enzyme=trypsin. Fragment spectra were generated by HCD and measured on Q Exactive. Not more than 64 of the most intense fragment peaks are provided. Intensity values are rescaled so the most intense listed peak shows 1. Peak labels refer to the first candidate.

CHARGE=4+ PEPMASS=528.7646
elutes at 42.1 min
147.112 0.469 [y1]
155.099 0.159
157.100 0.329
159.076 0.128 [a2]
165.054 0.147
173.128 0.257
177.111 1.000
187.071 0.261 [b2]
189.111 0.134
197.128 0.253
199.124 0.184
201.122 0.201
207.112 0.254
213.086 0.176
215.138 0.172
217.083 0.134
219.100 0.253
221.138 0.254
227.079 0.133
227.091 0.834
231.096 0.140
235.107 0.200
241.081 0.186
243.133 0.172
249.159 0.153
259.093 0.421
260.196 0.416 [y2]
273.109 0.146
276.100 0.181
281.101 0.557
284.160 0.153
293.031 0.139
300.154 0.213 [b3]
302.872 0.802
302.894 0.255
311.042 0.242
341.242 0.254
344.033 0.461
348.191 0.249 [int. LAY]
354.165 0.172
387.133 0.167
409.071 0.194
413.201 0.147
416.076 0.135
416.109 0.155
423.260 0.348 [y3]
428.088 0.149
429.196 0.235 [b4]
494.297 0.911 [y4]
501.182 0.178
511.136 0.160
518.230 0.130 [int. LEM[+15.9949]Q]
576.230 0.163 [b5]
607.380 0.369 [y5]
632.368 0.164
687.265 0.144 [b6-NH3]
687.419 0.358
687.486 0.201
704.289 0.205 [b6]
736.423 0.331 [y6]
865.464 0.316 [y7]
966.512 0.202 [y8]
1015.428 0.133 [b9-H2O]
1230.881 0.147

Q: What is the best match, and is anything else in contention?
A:
1. ADLEM[+15.9949]QIESLTEELAYLK (confidence 99%)

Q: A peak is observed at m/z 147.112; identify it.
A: m/z 147.112 is identified as y1, representing the last residue (K), charge 1+.